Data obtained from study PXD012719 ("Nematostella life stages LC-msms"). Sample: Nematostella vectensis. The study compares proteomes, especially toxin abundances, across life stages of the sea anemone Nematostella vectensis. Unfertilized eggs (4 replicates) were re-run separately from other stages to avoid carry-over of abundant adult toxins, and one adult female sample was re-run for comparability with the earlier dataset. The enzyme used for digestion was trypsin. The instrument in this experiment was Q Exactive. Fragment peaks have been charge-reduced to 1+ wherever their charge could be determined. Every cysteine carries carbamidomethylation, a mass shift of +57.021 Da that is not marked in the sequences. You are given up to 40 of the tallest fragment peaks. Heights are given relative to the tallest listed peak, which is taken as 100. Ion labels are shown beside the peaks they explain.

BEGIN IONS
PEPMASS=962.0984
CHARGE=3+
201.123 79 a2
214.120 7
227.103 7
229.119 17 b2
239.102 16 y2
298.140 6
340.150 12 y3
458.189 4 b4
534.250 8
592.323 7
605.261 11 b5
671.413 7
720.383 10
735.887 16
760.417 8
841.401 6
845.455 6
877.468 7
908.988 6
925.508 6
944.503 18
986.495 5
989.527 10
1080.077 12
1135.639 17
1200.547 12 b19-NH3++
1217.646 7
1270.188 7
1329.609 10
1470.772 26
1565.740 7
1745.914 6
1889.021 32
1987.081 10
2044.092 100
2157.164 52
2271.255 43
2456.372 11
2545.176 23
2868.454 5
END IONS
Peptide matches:
1) DIDNFEFVYFRPHWVAGCYQTGY (prob. 0.60)